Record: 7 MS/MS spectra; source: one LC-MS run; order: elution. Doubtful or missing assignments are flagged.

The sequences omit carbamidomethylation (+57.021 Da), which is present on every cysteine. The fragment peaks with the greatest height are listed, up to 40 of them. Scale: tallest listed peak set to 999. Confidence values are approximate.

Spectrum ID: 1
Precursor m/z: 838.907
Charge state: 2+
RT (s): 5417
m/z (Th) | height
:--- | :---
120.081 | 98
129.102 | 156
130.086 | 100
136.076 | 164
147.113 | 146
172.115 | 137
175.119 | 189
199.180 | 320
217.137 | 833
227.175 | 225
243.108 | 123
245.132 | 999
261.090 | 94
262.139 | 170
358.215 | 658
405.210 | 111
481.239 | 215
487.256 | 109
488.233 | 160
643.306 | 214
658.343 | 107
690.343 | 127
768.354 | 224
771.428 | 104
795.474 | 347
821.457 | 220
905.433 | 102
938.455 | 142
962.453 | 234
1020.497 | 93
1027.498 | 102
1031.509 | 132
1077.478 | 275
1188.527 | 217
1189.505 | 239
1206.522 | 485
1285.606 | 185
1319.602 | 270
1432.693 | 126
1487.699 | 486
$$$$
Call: MILIQ(+0.98)DGSQNTNVDK
Estimated probability: 0.99
Matched intensity: 59%
Bond coverage: 9 of 14
Peak labels: 129.102 y(1)-H2O; 130.086 y(1)-NH3; 147.113 y(1); 199.180 int IL-CO; 217.137 a(2); 227.175 int IL; 243.108 int QN; 245.132 b(2); 262.139 y(2); 358.215 b(3); 690.343 y(6); 905.433 y(8); 962.453 y(9); 1077.478 y(10); 1189.505 y(11)-NH3; 1206.522 y(11); 1319.602 y(12); 1432.693 y(13)

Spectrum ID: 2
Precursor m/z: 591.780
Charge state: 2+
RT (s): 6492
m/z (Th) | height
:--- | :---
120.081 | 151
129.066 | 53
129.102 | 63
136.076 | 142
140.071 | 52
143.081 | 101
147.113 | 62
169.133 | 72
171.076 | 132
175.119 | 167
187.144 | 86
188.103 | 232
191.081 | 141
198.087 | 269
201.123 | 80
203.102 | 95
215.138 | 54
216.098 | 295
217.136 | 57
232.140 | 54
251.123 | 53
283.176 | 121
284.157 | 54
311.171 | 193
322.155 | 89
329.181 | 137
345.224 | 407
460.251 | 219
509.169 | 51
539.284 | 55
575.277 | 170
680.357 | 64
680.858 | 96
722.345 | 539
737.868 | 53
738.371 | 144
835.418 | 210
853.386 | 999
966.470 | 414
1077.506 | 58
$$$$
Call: NTIMFDDIGR via the M+1 peak
Estimated probability: 0.90
Matched intensity: 68%
Bond coverage: 8 of 9
Peak labels: 120.081 immonium F; 175.119 y(1); 187.144 int TI-CO; 188.103 a(2); 198.087 b(2)-H2O; 215.138 int TI; 216.098 b(2); 232.140 y(2); 311.171 b(3)-H2O; 329.181 b(3); 345.224 y(3); 460.251 y(4); 509.169 int MFDD; 575.277 y(5); 722.345 y(6); 853.386 y(7); 966.470 y(8)

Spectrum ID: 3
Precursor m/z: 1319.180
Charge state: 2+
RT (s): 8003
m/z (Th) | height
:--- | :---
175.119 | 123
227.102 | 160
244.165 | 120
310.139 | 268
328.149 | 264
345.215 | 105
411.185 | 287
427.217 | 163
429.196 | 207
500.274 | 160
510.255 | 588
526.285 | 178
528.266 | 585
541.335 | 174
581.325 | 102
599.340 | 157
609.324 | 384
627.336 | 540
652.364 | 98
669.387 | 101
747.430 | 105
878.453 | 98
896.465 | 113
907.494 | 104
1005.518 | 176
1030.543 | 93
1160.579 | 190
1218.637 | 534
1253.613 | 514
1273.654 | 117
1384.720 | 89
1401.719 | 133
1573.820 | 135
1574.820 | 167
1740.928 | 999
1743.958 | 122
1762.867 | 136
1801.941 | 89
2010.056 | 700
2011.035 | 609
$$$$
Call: TPETVVPTAPELQISTSTDQPVTPK via the M+1 peak
Estimated probability: 0.90
Matched intensity: 73%
Bond coverage: 12 of 24
Peak labels: 227.102 int PE; 244.165 y(2); 310.139 b(3)-H2O; 328.149 b(3); 345.215 y(3); 411.185 b(4)-H2O; 427.217 int PETV; 429.196 b(4); 500.274 a(5); 510.255 b(5)-H2O; 526.285 int PETVV; 528.266 b(5); 541.335 y(5); 581.325 int PELQI; 599.340 a(6); 609.324 b(6)-H2O; 627.336 b(6); 652.364 y(6)-NH3; 669.387 y(6); 878.453 b(9)-H2O; 896.465 b(9); 1005.518 y(19)++; 1160.579 y(11); 1273.654 y(12); 1384.720 y(13)-NH3; 1401.719 y(13); 1740.928 y(16); 2010.056 y(19)

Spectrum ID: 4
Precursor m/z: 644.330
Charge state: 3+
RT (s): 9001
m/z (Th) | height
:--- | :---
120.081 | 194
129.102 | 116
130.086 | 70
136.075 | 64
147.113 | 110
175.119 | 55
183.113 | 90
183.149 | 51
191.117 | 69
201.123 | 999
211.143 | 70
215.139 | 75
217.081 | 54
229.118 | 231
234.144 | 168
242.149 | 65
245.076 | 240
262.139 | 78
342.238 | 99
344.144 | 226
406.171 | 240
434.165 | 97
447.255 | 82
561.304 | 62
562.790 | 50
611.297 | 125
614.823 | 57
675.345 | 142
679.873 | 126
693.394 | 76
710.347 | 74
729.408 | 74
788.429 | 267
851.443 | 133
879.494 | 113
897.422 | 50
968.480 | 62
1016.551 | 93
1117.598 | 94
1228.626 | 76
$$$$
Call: DLDEVLQTHSVFVNVSK via the M+1 peak
Estimated probability: 0.90
Matched intensity: 66%
Bond coverage: 11 of 16
Peak labels: 120.081 immonium F; 129.102 y(1)-H2O; 130.086 y(1)-NH3; 147.113 y(1); 201.123 a(2); 217.081 int DE-CO; 229.118 b(2); 234.144 y(2); 242.149 int LQ; 245.076 int DE; 344.144 b(3); 447.255 y(4); 614.823 y(11)-NH3++; 679.873 y(12)++; 693.394 y(6); 729.408 y(13)++; 851.443 y(15)++; 879.494 y(8); 897.422 b(8)-NH3; 1016.551 y(9); 1117.598 y(10); 1228.626 y(11)-NH3

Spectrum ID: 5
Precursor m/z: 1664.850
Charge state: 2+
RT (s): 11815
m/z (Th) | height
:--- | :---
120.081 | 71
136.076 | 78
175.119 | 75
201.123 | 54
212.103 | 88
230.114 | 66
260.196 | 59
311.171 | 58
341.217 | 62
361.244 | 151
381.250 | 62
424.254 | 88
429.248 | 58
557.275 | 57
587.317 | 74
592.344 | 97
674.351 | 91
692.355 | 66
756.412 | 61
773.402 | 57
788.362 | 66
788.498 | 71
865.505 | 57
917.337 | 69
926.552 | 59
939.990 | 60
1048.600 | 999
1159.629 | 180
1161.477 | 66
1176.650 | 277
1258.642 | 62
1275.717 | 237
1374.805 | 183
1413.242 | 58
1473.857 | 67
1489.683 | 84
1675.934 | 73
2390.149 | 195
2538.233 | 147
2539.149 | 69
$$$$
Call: LVQTYSVFPNQDEMSDVVVQPYNSLLTLK via the M+1 peak
Estimated probability: 0.75
Next best: LVQTYSVFPN(+0.98)QDEMSDVVVQPYNSLLTLK (confidence 0.10); something unlisted (confidence 0.15)
Deamidation and a 13C precursor both add about 1 Da.
Peak labels under the best match: 120.081 immonium F; 136.076 immonium Y; 201.123 int SL; 212.103 int PN; 230.114 int QT; 260.196 y(2); 341.217 b(3); 361.244 y(3); 424.254 b(4)-H2O; 587.317 b(5)-H2O; 674.351 b(6)-H2O; 692.355 b(6); 788.498 y(7); 1048.600 y(9); 1159.629 y(10)-NH3; 1176.650 y(10); 1275.717 y(11); 1374.805 y(12); 1473.857 y(13); 1675.934 y(15); 2390.149 y(21)

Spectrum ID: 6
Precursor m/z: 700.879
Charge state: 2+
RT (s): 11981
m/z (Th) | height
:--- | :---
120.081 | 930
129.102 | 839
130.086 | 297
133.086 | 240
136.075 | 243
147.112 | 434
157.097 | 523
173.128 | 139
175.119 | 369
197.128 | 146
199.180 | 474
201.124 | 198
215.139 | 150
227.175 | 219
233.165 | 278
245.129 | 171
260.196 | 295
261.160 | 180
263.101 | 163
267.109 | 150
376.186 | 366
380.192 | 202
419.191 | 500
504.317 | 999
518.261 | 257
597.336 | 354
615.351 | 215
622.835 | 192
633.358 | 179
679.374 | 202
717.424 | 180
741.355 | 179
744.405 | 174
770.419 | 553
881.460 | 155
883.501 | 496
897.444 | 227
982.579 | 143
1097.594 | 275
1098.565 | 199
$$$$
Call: (+43.01)-LFDVLHEPFLK
Estimated probability: 0.99
Matched intensity: 68%
Bond coverage: 9 of 10
Peak labels: 120.081 immonium F; 129.102 a(1); 130.086 y(1)-NH3; 147.112 y(1); 157.097 b(1); 233.165 int FL-CO; 245.129 int PF; 260.196 y(2); 261.160 int FL; 263.101 int FD; 267.109 int HE; 380.192 int LHE; 419.191 b(3); 504.317 y(4); 518.261 b(4); 615.351 y(5)-H2O; 622.835 y(10)++; 633.358 y(5); 770.419 y(6); 883.501 y(7); 897.444 b(7); 982.579 y(8); 1097.594 y(9)

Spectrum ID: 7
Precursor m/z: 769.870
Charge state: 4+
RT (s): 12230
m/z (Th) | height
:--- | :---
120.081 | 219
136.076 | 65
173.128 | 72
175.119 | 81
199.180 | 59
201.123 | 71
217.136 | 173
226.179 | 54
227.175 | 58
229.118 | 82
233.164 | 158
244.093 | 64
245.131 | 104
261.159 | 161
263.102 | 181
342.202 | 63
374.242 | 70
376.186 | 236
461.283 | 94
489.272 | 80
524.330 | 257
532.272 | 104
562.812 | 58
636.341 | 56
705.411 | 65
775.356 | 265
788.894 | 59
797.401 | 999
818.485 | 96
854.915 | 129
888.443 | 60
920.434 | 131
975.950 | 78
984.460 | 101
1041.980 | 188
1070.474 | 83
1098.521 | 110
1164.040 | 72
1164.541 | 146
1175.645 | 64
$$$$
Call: FDLLFIMLDQMDPEQDREISDHVLR via the M+1 peak
Estimated probability: 0.90
Matched intensity: 82%
Bond coverage: 14 of 24
Peak labels: 120.081 immonium F; 173.128 int IS-CO; 175.119 y(1); 199.180 int LL-CO; 201.123 int IS; 217.136 int IM-CO; 227.175 int LL; 229.118 int DL; 233.164 int LF-CO; 244.093 int DQ; 245.131 int IM; 261.159 int LF; 263.102 b(2); 342.202 int DLL; 374.242 int LLF; 376.186 b(3); 489.272 b(4); 524.330 y(4); 562.812 y(9)++; 636.341 b(5); 788.894 y(13)-NH3++; 797.401 y(13)++; 854.915 y(14)++; 920.434 y(15)++; 975.950 y(16)-NH3++; 984.460 y(16)++; 1041.980 y(17)++; 1098.521 y(18)++; 1164.040 y(19)++; 1164.541 y(19)++ isotope

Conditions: Species sampled: Homo sapiens. Sample details: run type: fraction series; strain: HEK293; material: cells; dose: 250 µg peptide; fraction: 02. Proteins were cut into peptides with trypsin. The data were collected using HCD fragmentation.